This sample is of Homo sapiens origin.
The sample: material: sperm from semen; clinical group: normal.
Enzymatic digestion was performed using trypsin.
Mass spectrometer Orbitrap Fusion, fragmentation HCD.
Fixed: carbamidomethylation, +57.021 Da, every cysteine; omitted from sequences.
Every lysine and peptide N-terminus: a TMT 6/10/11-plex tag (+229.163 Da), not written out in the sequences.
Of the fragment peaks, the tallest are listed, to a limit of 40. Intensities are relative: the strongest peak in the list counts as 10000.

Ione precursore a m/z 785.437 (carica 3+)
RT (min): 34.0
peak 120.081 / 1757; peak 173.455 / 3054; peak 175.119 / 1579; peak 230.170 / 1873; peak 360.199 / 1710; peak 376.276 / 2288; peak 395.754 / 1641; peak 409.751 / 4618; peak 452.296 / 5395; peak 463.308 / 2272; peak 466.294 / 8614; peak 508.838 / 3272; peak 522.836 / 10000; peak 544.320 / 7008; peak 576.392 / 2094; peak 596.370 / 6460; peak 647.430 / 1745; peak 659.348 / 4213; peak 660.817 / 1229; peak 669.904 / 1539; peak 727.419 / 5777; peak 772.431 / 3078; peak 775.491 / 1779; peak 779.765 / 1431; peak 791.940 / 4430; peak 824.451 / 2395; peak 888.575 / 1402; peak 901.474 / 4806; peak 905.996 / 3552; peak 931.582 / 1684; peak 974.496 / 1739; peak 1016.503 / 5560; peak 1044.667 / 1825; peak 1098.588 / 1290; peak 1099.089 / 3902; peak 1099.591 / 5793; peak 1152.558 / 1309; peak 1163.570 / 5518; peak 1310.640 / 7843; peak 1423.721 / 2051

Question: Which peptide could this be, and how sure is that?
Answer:
1. KACLIFFDEIDAIGGAR (confidence 99%)

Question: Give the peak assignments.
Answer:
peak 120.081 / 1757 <Imm-F>; peak 173.455 / 3054 <unknown>; peak 175.119 / 1579 <y_1>; peak 230.170 / 1873 <cleaved tag>; peak 360.199 / 1710 <y_4>; peak 376.276 / 2288 <unknown>; peak 395.754 / 1641 <unknown>; peak 409.751 / 4618 <b_3 2+>; peak 452.296 / 5395 <unknown>; peak 463.308 / 2272 <unknown>; peak 466.294 / 8614 <b_4 2+>; peak 508.838 / 3272 <unknown>; peak 522.836 / 10000 <b_5 2+>; peak 544.320 / 7008 <y_6>; peak 576.392 / 2094 <unknown>; peak 596.370 / 6460 <b_6 2+>; peak 647.430 / 1745 <unknown>; peak 659.348 / 4213 <y_7>; peak 660.817 / 1229 <unknown>; peak 669.904 / 1539 <b_7 2+>; peak 727.419 / 5777 <b_8 2+>; peak 772.431 / 3078 <y_8>; peak 775.491 / 1779 <unknown>; peak 779.765 / 1431 <prec-NH3 3+>; peak 791.940 / 4430 <b_9 2+>; peak 824.451 / 2395 <unknown>; peak 888.575 / 1402 <unknown>; peak 901.474 / 4806 <y_9>; peak 905.996 / 3552 <b_11 2+>; peak 931.582 / 1684 <b_4>; peak 974.496 / 1739 <unknown>; peak 1016.503 / 5560 <y_10>; peak 1044.667 / 1825 <b_5>; peak 1098.588 / 1290 <unknown>; peak 1099.089 / 3902 <unknown>; peak 1099.591 / 5793 <unknown>; peak 1152.558 / 1309 <unknown>; peak 1163.570 / 5518 <y_11>; peak 1310.640 / 7843 <y_12>; peak 1423.721 / 2051 <y_13>

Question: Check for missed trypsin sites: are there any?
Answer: Yes, 1: after K1.

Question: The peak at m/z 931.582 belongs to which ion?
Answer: What appears at m/z 931.582 is b_4, namely the first 4 residues (KACL), charge 1+.

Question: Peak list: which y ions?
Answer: y1, y4, y6, y7, y8, y9, y10, y11, y12 and y13.